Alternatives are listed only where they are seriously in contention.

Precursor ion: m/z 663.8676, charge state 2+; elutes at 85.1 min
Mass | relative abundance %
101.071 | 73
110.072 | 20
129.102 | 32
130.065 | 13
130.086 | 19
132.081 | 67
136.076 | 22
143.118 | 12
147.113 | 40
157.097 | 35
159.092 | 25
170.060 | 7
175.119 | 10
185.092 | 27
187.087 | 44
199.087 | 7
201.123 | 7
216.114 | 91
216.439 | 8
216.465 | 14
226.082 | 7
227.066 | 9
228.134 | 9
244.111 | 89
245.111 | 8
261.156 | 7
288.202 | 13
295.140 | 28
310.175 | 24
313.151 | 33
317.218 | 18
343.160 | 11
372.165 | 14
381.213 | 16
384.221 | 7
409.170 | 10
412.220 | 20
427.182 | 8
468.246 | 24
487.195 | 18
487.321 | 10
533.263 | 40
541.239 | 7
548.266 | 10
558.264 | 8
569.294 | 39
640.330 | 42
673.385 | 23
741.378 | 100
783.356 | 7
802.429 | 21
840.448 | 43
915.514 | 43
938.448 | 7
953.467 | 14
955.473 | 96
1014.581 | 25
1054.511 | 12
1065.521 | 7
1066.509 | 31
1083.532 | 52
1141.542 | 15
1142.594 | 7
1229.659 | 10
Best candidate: PSQVLEGEAVGIK (prob. 99%)
Formula: C58H99N15O20
Theoretical neutral mass: 1325.7191 Da
Mass error: +1.2 ppm
Matched intensity: 29%
Backbone bonds with an ion: 8 of 12
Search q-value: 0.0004
From protein: Integrin alpha-7 (ITGA7, Q13683)
Protein positions: 469-481
Observed mass: 1325.721 Da
Stretches of unproven order: P1-S2, G7-E8, A9-V10, G11-I12
Annotation:
- immonium Q, 101.071
- y1-H2O, 129.102
- y1-NH3, 130.086
- y1, 147.113
- a2, 157.097
- b2, 185.092
- internal-AVG, 228.134
- b3-H2O, 295.140
- b3, 313.151
- y3, 317.218
- a4, 384.221
- b4, 412.220
- y5, 487.321
- y7, 673.385
- y8, 802.429
- y9, 915.514
- y10, 1014.581

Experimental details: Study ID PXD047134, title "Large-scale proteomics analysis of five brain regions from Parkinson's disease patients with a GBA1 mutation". The sample analysed here came from Homo sapiens. The sample: material: brain tissue; clinical group: idiopathic Parkinson's disease. Proteolysis: trypsin. Acquired on Q Exactive HF with HCD.